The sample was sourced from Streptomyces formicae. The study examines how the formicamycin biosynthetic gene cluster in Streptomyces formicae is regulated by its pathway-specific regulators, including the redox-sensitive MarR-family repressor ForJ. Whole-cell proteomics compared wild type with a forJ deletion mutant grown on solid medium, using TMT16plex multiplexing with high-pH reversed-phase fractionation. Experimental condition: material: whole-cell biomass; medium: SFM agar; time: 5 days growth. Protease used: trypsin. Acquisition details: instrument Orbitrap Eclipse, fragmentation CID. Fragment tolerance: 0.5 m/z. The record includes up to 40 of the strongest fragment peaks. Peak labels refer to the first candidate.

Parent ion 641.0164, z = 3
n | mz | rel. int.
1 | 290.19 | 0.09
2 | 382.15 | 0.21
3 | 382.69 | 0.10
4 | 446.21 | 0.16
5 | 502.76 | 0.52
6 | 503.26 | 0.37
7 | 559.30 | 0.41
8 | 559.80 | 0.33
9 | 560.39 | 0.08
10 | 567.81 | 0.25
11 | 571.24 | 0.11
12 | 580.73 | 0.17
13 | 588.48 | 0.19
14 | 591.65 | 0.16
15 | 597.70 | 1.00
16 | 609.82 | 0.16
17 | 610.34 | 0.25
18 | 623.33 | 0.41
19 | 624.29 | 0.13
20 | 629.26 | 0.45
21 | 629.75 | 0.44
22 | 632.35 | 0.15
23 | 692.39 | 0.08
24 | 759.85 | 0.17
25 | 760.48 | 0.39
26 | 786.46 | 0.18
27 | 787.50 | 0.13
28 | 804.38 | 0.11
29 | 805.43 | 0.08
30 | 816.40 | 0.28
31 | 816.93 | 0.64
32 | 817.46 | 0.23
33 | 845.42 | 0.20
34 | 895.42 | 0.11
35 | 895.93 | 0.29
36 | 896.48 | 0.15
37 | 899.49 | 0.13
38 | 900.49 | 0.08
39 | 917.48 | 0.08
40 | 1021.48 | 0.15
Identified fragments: y_3 +GTL 290.19, y_7 804.38, y_8 +L 917.48, b_5 692.39, b_8^2+ +AQL 502.76, b_9^2+ +L 559.30, b_10^2+ +T 609.82, b_12^2+ +NW 759.85, b_13^2+ +I 816.93, b_14^2+ +G 845.42, b_15^2+ +T 895.93, y_5-H2O 571.24, y_7-H2O 786.46
Peptide call: [+304.2071]-SGDAGAQLLTNWIGTL (90%)
Mods: a TMTpro tag on the N-terminus
Theoretical neutral mass: 1920.0277 Da
Mass error: -0.2 ppm
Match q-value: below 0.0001
Protein match: Imidazole glycerol phosphate synthase subunit HisH (hisH, A0A291Q6A9)
Taxon: Streptomyces formicae
Measured neutral mass: 1920.027 Da